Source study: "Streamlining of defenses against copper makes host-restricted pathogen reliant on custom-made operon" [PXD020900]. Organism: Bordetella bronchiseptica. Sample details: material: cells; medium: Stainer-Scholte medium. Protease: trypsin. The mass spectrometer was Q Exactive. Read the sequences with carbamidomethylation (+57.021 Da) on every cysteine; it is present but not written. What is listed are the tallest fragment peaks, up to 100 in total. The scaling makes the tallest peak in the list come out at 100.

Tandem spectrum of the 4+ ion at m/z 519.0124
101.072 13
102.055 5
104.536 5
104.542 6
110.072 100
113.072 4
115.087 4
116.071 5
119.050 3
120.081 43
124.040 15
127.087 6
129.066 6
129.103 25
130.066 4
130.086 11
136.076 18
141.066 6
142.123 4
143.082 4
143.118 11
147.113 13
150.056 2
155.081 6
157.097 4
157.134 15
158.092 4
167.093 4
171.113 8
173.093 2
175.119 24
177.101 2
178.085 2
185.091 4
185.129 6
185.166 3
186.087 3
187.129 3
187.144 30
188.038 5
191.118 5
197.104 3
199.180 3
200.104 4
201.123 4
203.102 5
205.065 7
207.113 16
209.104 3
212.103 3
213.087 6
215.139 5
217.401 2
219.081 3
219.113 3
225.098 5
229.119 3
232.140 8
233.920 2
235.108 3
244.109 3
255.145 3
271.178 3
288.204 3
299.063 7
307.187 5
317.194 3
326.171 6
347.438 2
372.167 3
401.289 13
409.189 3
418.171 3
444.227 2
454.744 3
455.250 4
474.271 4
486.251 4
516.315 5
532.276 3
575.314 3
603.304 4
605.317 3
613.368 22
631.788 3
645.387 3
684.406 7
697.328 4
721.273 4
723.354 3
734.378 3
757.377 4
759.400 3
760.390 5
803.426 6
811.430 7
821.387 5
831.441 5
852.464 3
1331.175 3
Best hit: TIHSFHTEGAGGGHAPDIIR 90%
Theoretical neutral mass: 2072.0188 Da
Mass error: +0.8 ppm
Share of listed intensity explained: 40%
Bond coverage: 8 of 19
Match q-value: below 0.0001
Protein: Urease subunit alpha (ureC, O08400)
Residues: 272-291
Protein's organism: Bordetella bronchiseptica
Residues the ladder does not order: T1-I2, H3-H6, T7-H14
Peak identities:
imm E	102.06
imm H	110.07
imm F	120.08
y(1)-NH3	158.09
y(1)	175.12
int. GAG	186.09
a(2)	187.14
b(2)	215.14
y(2)-NH3	271.18
y(2)	288.20
y(5)++	307.19
int. PDI	326.17
int. HSF	372.17
y(3)	401.29
y(4)	516.32
y(5)	613.37
y(6)	684.41
b(6)	723.35